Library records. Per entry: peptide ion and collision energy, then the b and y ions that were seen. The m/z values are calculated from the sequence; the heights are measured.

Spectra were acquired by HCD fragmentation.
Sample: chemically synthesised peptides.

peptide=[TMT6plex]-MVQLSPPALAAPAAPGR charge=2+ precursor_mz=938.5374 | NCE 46
175.119(22) "y1"
232.140(1) "y2"
329.193(23) "y3"
361.211(100) "b1"
400.230(8) "y4"
460.279(59) "b2"
471.267(2) "y5"
568.320(19) "y6"
588.338(70) "b3"
639.357(7) "y7"
701.422(16) "b4"
710.394(7) "y8"
758.436(2) "y16++"
788.454(18) "b5"
823.478(3) "y9"
894.516(3) "y10"
991.568(6) "y11"
1053.596(2) "b8"
1088.621(11) "y12"
1175.653(5) "y13"
1288.737(2) "y14"
1416.796(1) "y15"

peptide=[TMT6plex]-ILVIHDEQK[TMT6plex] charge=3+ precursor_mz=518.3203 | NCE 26
252.671(2) "y2++"
343.254(6) "b1"
374.706(3) "y4++"
376.276(33) "y1"
403.279(72) "b5++"
443.235(90) "y5++"
456.338(11) "b2"
460.792(100) "b6++"
499.777(10) "y6++"
504.334(46) "y2"
525.313(56) "b7++"
555.407(54) "b3"
589.343(21) "b8++"
605.853(4) "y8++"
633.377(45) "y3"
668.491(84) "b4"
748.404(72) "y4"
805.550(3) "b5"
885.463(8) "y5"

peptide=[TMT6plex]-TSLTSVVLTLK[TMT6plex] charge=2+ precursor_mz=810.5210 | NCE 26
331.218(44) "b1"
376.276(100) "y1"
418.250(29) "b2"
489.360(50) "y2"
531.334(58) "b3"
590.407(82) "y3"
632.382(47) "b4"
703.492(75) "y4"
719.414(33) "b5"
802.560(95) "y5"
818.482(73) "b6"
901.628(27) "y6"
917.551(71) "b7"
988.660(44) "y7"
1030.635(57) "b8"
1089.708(45) "y8"
1131.682(29) "b9"
1244.766(16) "b10"

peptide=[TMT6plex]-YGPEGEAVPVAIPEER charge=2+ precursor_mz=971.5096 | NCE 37
175.119(72) "y1"
304.162(78) "y2"
393.234(78) "b1"
433.204(2) "y3"
450.255(53) "b2"
530.257(87) "y4"
547.308(3) "b3"
643.341(17) "y5"
676.350(35) "b4"
714.378(17) "y6"
733.372(16) "b5"
813.446(5) "y7"
862.414(63) "b6"
910.499(88) "y8"
933.452(100) "b7"
1009.568(16) "y9"
1032.520(96) "b8"
1080.605(31) "y10"
1129.573(3) "b9"
1209.647(7) "y11"
1228.641(15) "b10"
1266.669(32) "y12"
1299.678(18) "b11"
1395.711(4) "y13"
1412.762(8) "b12"
1492.764(20) "y14"
1549.786(36) "y15"
1638.858(1) "b14"

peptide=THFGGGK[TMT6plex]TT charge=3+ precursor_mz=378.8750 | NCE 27
120.066(47) "y1"
221.113(16) "y2"
239.114(100) "b2"
279.127(2) "b6++"
386.182(31) "b3"
443.204(4) "b4"
448.756(6) "y7++"
457.756(64) "b7++"
500.225(6) "b5"
508.280(17) "b8++"
557.247(8) "b6"

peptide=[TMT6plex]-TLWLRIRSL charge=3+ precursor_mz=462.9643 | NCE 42
132.102(13) "y1"
219.134(8) "y2"
322.714(4) "y5++"
331.218(64) "b1"
375.235(21) "y3"
444.302(100) "b2"
450.287(17) "b5++"
472.295(12) "y7++"
488.319(18) "y4"
528.837(5) "y8++"
628.395(14) "b8++"
630.381(31) "b3"
743.465(6) "b4"

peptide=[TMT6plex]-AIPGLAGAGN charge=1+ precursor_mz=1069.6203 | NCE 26
301.207(11) "b1"
414.291(74) "b2"
568.366(6) "b4"
656.336(100) "y8"
681.450(26) "b5"
752.487(28) "b6"
769.420(16) "y9"
809.508(9) "b7"
880.545(24) "b8"
937.567(14) "b9"

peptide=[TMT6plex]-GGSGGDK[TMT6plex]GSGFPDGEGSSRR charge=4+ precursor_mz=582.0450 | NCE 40
175.119(30) "y1"
253.146(2) "y4++"
281.656(30) "y5++"
287.192(3) "b1"
344.213(8) "b2"
374.688(100) "y7++"
431.245(4) "b3"
480.728(12) "y9++"
488.267(6) "b4"
509.290(11) "b7++"
537.801(7) "b8++"
545.288(23) "b5"
562.306(9) "y5"
581.317(13) "b9++"
609.828(43) "b10++"
660.315(28) "b6"
661.322(14) "y18+++"
683.362(22) "b11++"
691.348(5) "y6"
717.687(8) "b19+++"
748.370(6) "y7"
789.402(23) "b13++"
817.912(5) "b14++"
919.453(5) "y16++"
960.449(4) "y9"

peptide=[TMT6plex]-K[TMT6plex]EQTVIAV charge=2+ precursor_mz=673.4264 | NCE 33
118.086(1) "y1"
189.123(5) "y2"
302.207(1) "y3"
473.292(45) "b4++"
522.826(100) "b5++"
579.368(69) "b6++"
587.428(1) "b1"
614.887(33) "b7++"
945.577(2) "b4"
1044.645(3) "b5"

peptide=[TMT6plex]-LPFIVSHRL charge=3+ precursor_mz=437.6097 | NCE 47
213.135(3) "y3++"
288.203(5) "y2"
343.254(100) "b1"
425.262(5) "y3"
440.307(18) "b2"
512.294(14) "y4"
587.375(22) "b3"
611.362(12) "y5"